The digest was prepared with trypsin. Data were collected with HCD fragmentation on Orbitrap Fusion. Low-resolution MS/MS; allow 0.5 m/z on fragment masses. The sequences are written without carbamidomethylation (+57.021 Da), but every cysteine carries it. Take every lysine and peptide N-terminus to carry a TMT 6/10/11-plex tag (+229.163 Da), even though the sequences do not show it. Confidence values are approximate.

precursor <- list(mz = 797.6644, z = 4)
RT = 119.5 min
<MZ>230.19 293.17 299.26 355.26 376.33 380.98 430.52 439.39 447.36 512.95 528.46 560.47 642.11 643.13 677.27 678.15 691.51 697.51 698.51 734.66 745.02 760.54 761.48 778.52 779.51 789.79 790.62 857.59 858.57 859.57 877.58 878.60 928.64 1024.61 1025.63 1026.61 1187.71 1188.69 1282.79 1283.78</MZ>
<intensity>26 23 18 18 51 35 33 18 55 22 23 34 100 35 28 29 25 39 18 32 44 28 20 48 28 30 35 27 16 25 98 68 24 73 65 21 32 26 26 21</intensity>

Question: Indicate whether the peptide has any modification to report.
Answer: No.

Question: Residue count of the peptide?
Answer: The peptide has 23 residues.

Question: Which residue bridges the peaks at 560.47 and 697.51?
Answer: Measured gap 137.04 versus residue mass 137.06: a match to histidine (H).

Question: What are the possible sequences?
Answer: ALNYSVFYYEIQNAPEQACHLAK, probability 99%

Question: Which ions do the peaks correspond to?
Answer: 376.33 (y1+) | 439.39 (b6++) | 447.36 (y2+) | 512.95 (b7++) | 528.46 (b3+) | 560.47 (y3+) | 642.11 (y9++) | 691.51 (b4+) | 697.51 (y4+) | 698.51 (y4+ isotope) | 734.66 (y11++) | 760.54 (b5-H2O+) | 778.52 (b5+) | 779.51 (b5+ isotope) | 857.59 (y5+) | 858.57 (y5+ isotope) | 859.57 (b6-H2O+) | 877.58 (b6+) | 878.60 (b6+ isotope) | 928.64 (y6+) | 1024.61 (b7+) | 1187.71 (b8+) | 1188.69 (b8+ isotope) | 1282.79 (y9+) | 1283.78 (y9+ isotope)

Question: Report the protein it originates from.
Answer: 14-3-3 protein gamma (YWHAG, P61981), residues 176 to 198.

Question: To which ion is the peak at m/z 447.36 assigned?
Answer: m/z 447.36: y2+, the last 2 residues (AK), charge 1+.

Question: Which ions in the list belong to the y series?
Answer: y1, y2, y3, y4, y5, y6, y9 and y11.